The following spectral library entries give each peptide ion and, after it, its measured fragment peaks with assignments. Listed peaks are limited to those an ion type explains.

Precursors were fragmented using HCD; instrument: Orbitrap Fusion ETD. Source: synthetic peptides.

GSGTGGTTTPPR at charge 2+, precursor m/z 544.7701
369.225 ... 100 "y3" / 786.410 ... 74 "y8"
535.760 ... 42 "precursor-H2O^2" / 384.703 ... 37 "y8-H2O^2"
571.325 ... 33 "y5" / 768.391 ... 31 "y8-H2O"
729.385 ... 17 "y7" / 470.274 ... 16 "y4"
435.225 ... 10 "y9-H2O^2" / 303.131 ... 9 "b4"
399.169 ... 8 "b6-H2O" / 342.140 ... 8 "b5-H2O"
Probability: 99%

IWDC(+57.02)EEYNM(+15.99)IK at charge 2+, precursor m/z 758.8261
1217.488 ... 100 "y9" / 1153.483 ... 88 "y9-CH4SO"
272.176 ... 69 "a2" / 300.169 ... 52 "b2"
159.092 ... 44 "imm. W" / 1102.453 ... 40 "y8"
1038.458 ... 37 "y8-CH4SO" / 147.113 ... 29 "y1"
684.339 ... 27 "y5" / 521.279 ... 27 "y4"
407.231 ... 26 "y3" / 1218.475 ... 15 "y9 13C"
129.102 ... 15 "y1-H2O" / 942.421 ... 15 "y7"
813.379 ... 13 "y6" / 415.199 ... 12 "b3"
260.197 ... 10 "y2" / 878.432 ... 9 "y7-CH4SO"
457.280 ... 9 "y4-CH4SO" / 136.076 ... 8 "imm. Y"
130.086 ... 6 "y1-NH3"
Probability: 99%

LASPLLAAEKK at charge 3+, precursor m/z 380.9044
546.324 ... 100 "y5" / 435.276 ... 87 "y8^2"
659.407 ... 85 "y6" / 129.102 ... 51 "y1-H2O"
157.133 ... 50 "a2" / 183.149 ... 46 "int PL-CO"
275.207 ... 45 "y2" / 475.287 ... 43 "y4"
772.491 ... 42 "y7" / 211.144 ... 37 "int PL"
185.128 ... 33 "b2" / 298.176 ... 28 "int SPL"
240.134 ... 23 "int EK-H2O" / 482.297 ... 22 "b5"
478.792 ... 21 "y9^2" / 185.092 ... 20 "int SP"
869.545 ... 19 "y8" / 157.097 ... 19 "int SP-CO"
324.228 ... 15 "int PLL" / 147.113 ... 15 "y1"
369.212 ... 15 "b4" / 404.250 ... 13 "y3"
464.286 ... 12 "b5-H2O" / 454.303 ... 11 "a5"
386.241 ... 10 "y3-H2O" / 280.165 ... 10 "int SPL-H2O"
272.160 ... 10 "b3" / 159.076 ... 10 "int AS"
130.086 ... 9 "y1-NH3" / 385.207 ... 9 "int LAAE"
131.081 ... 8 "int AS-CO" / 273.666 ... 8 "y5^2"
258.144 ... 8 "int EK" / 411.259 ... 7 "int SPLL"
595.347 ... 7 "int PLLAAE" / 395.266 ... 7 "int PLLA"
238.118 ... 7 "int ASP-H2O" / 257.197 ... 7 "y2-H2O"
351.201 ... 7 "b4-H2O" / 505.305 ... 6 "y10-H2O^2"
341.218 ... 6 "a4" / 272.124 ... 6 "int AAE"
143.082 ... 5 "int AA" / 386.750 ... 5 "y7^2"
528.316 ... 5 "y5-H2O" / 400.219 ... 5 "int AAEK"
514.308 ... 5 "y10^2" / 115.087 ... 4 "int AA-CO"
199.180 ... 4 "int LL-CO" / 641.398 ... 4 "y6-H2O"
256.165 ... 4 "int LAA" / 329.182 ... 4 "int AEK"
290.520 ... 4 "y8^3" / 238.147 ... 3 "y4^2"
256.129 ... 3 "int ASP" / 201.086 ... 3 "int AE"
577.370 ... 3 "b6-H2O" / 330.212 ... 3 "y6^2"
227.175 ... 3 "int LL" / 426.270 ... 3 "y8-H2O^2"
466.300 ... 3 "int PLLAA" / 167.081 ... 3 "int SP-H2O"
258.180 ... 2 "y2-NH3" / 514.817 ... 2 "y10^2 13C"
254.150 ... 2 "b3-H2O" / 470.291 ... 2 "y9-H2O^2 13C"
469.787 ... 2 "y9-H2O^2" / 298.211 ... 2 "int LLA"
129.594 ... 2 "y2-NH3^2" / 102.055 ... 2 "imm. E"
529.312 ... 2 "y5-H2O 13C"
Probability: 99%

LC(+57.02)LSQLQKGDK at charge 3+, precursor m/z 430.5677
246.127 ... 100 "a2" / 588.805 ... 68 "y10^2"
903.488 ... 67 "y8" / 452.248 ... 59 "y8^2"
508.790 ... 59 "y9^2" / 274.121 ... 49 "b2"
688.398 ... 43 "y6" / 319.161 ... 25 "y3"
447.256 ... 24 "y4" / 575.314 ... 22 "y5"
216.098 ... 16 "int SQ" / 580.295 ... 16 "y10-NH3^2"
147.113 ... 16 "y1" / 816.455 ... 15 "y7"
400.220 ... 15 "y7-NH3^2" / 129.102 ... 15 "y1-H2O"
558.289 ... 14 "y5-NH3" / 133.043 ... 12 "imm. C(cam)"
329.182 ... 11 "int LSQ" / 361.154 ... 10 "int C(+57.02)LS"
799.432 ... 10 "y7-NH3" / 399.726 ... 10 "y7-H2O^2"
130.086 ... 9 "y1-NH3" / 101.071 ... 9 "imm. Q"
557.303 ... 9 "y5-H2O" / 579.800 ... 9 "y10-H2O^2"
408.731 ... 9 "y7^2" / 886.464 ... 8 "y8-NH3"
173.128 ... 8 "int LS-CO" / 499.784 ... 8 "y9-H2O^2"
183.112 ... 7 "int LS-H2O" / 457.241 ... 7 "int SQLQ"
201.123 ... 7 "int LS" / 387.203 ... 6 "b3"
242.150 ... 6 "int QL" / 602.294 ... 5 "b5"
311.171 ... 5 "int LSQ-H2O" / 262.139 ... 5 "y2"
443.737 ... 5 "y8-NH3^2" / 301.150 ... 4 "y3-H2O"
885.475 ... 4 "y8-H2O" / 443.241 ... 4 "y8-H2O^2"
489.211 ... 4 "int C(+57.02)LSQ" / 343.143 ... 4 "int C(+57.02)LS-H2O"
257.160 ... 3 "int QK" / 1016.568 ... 3 "y9"
392.873 ... 3 "y10^3" / 442.265 ... 2 "int LSQL"
798.449 ... 2 "y7-H2O" / 474.237 ... 2 "b4"
585.275 ... 2 "b5-NH3" / 574.299 ... 2 "a5"
370.246 ... 2 "int LQK" / 344.702 ... 2 "y6^2"
279.649 ... 2 "y5-NH3^2" / 584.287 ... 1 "b5-H2O"
603.308 ... 1 "b5 13C"
Probability: 99%

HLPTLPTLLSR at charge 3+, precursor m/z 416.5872
251.150 ... 100 "b2" / 199.180 ... 63 "int LL-CO"
589.364 ... 56 "y5" / 686.418 ... 49 "y6"
223.155 ... 45 "a2" / 668.409 ... 43 "y6-H2O"
449.250 ... 43 "b4" / 488.319 ... 38 "y4"
375.234 ... 37 "y3" / 343.713 ... 34 "y6^2"
562.334 ... 29 "b5" / 110.071 ... 27 "imm. H"
431.240 ... 25 "b4-H2O" / 227.175 ... 23 "int LL"
199.108 ... 17 "int PT" / 181.097 ... 15 "int PT-H2O"
171.113 ... 15 "int PT-CO" / 175.118 ... 14 "y1"
534.342 ... 13 "a5" / 544.328 ... 12 "b5-H2O"
262.150 ... 11 "y2" / 294.183 ... 10 "int LPT-H2O"
245.125 ... 9 "y2-NH3" / 312.191 ... 8 "int LPT"
201.123 ... 7 "int LS" / 882.534 ... 5 "y8-H2O"
358.212 ... 3 "y3-NH3" / 571.358 ... 3 "y5-H2O"
173.128 ... 3 "int LS-CO" / 215.139 ... 3 "int TL"
244.136 ... 3 "y2-H2O" / 334.709 ... 3 "y6-H2O^2"
421.254 ... 2 "a4" / 742.430 ... 2 "b7-H2O"
158.092 ... 2 "y1-NH3" / 197.127 ... 2 "int TL-H2O"
Probability: 99%